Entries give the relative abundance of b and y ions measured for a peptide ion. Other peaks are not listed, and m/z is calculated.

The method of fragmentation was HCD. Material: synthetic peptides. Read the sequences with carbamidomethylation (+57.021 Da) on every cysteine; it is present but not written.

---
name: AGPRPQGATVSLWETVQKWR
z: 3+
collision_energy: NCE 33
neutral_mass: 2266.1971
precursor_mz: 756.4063
mz_array: [129.066,175.119,226.119,361.198,368.198,409.238,418.722,473.759,489.293,511.773,566.799,568.315,607.331,617.352,661.354,716.420,735.390,776.399,817.468,836.437,935.506,943.500,946.510,1022.538,1132.590,1135.622,1321.701,1332.706]
intensity_array: [10,69,23,27,28,12,27,10,31,36,31,17,12,43,33,39,38,13,88,41,44,16,100,47,95,77,17,26]
assignment: ["b(2)","y(1)","b(3)","y(2)","b(8)++","y(6)++","b(9)++","y(7)++","y(3)","b(11)++","y(8)++","b(12)++","b(6)","y(4)","b(13)++","y(5)","b(8)","b(15)++","y(6)","b(9)","b(10)","y(16)++","y(7)","b(11)","y(8)","b(12)","b(13)","y(10)"]

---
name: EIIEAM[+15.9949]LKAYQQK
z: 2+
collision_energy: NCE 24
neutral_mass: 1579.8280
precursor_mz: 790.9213
mz_array: [147.113,243.134,275.171,356.218,403.230,485.261,548.795,556.298,566.293,637.330,669.858,703.333,765.425,816.417,878.509,1015.549,1025.545,1096.582,1178.613,1225.625,1306.671]
intensity_array: [17,53,20,11,17,18,9,7,21,42,100,23,32,22,23,15,22,31,11,33,6]
assignment: ["y(1)","b(2)","y(2)","b(3)","y(3)","b(4)","y(9)++","b(5)","y(4)","y(5)","y(11)++","b(6)","y(6)","b(7)","y(7)","b(9)","y(8)","y(9)","b(10)","y(10)","b(11)"]

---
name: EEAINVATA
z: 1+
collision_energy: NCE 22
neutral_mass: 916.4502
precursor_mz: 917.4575
mz_array: [191.103,259.092,262.140,330.130,361.208,443.214,475.251,557.257,588.335,656.325,659.372,727.362,828.410]
intensity_array: [1,1,2,8,1,8,24,23,6,100,5,69,42]
assignment: ["y(2)","b(2)","y(3)","b(3)","y(4)","b(4)","y(5)","b(5)","y(6)","b(6)","y(7)","b(7)","b(8)"]

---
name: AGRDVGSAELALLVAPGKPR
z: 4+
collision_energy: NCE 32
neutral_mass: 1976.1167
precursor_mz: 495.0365
mz_array: [129.066,175.119,272.172,277.674,313.193,357.680,362.727,400.194,419.269,422.201,457.288,475.811,478.743,499.262,511.329,514.262,554.341,556.284,567.872,570.804,625.378,632.393,643.316,714.353,724.446,837.531,843.396,956.480,1027.517]
intensity_array: [5,12,9,39,19,5,17,5,36,17,9,28,15,8,38,9,100,16,18,5,62,8,30,33,51,16,55,4,4]
assignment: ["b(2)","y(1)","y(2)","y(5)++","y(6)++","b(8)++","y(7)++","b(4)","y(8)++","b(9)++","y(4)","y(9)++","b(10)++","b(5)","y(10)++","b(11)++","y(5)","b(6)","y(11)++","b(12)++","y(6)","y(12)++","b(7)","b(8)","y(7)","y(8)","b(9)","b(10)","b(11)"]

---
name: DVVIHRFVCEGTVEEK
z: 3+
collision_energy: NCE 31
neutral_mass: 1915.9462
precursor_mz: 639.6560
mz_array: [147.113,215.103,276.155,314.171,360.711,405.198,427.255,434.245,476.208,483.780,504.266,563.795,564.314,605.314,628.316,656.827,662.336,677.327,707.351,720.415,745.856,756.885,791.378,802.398,821.406,851.933,867.484,951.409,966.552,1050.477,1197.546,1255.625]
intensity_array: [21,83,31,44,3,12,3,7,1,3,8,4,5,4,5,6,17,22,11,2,100,5,9,95,7,82,1,15,5,4,4,1]
assignment: ["y(1)","b(2)","y(2)","b(3)","b(6)++","y(3)","b(4)","b(7)++","y(8)++","b(8)++","y(4)","b(9)++","b(5)","y(5)","b(10)++","b(11)++","y(6)","y(11)++","b(12)++","b(6)","y(12)++","b(13)++","y(7)","y(13)++","b(14)++","y(14)++","b(7)","y(8)","b(8)","y(9)","y(10)","b(10)"]

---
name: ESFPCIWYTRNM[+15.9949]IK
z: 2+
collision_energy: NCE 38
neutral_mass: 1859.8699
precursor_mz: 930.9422
mz_array: [147.113,217.082,260.197,364.150,564.287,677.376,700.844,749.371,778.424,941.487,1127.567,1240.651,1400.681,1497.734]
intensity_array: [43,66,23,15,14,29,13,67,29,69,100,25,23,31]
assignment: ["y(1)","b(2)","y(2)","b(3)","y(8)++","y(5)","y(10)++","y(11)++","y(6)","y(7)","y(8)","y(9)","y(10)","y(11)"]

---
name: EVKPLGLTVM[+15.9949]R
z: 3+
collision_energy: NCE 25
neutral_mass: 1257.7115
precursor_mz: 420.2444
mz_array: [175.119,211.115,229.118,261.639,318.181,322.154,369.231,419.755,421.223,451.760,515.807,522.270,565.342,567.350,624.372,635.354,692.376,737.456,838.503,902.513]
intensity_array: [5,8,2,30,6,33,1,1,52,2,13,100,1,1,15,5,7,5,2,1]
assignment: ["y(1)","y(3)++","b(2)","y(4)++","y(5)++","y(2)","b(7)++","b(8)++","y(3)","y(8)++","y(9)++","y(4)","y(10)++","b(5)","b(6)","y(5)","y(6)","b(7)","b(8)","y(8)"]

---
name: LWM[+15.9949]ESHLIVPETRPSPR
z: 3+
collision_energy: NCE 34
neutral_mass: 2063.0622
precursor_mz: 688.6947
mz_array: [175.119,272.172,300.171,357.206,447.206,456.257,470.254,519.788,576.330,632.872,701.402,713.405,744.918,809.439,842.448,882.957,939.501,1038.569,1151.653]
intensity_array: [50,59,43,100,10,39,42,37,82,79,59,12,72,67,10,19,27,7,15]
assignment: ["y(1)","y(2)","b(2)","y(6)++","b(3)","y(4)","y(8)++","y(9)++","y(10)++","y(11)++","y(12)++","y(6)","y(13)++","y(14)++","y(7)","y(15)++","y(8)","y(9)","y(10)"]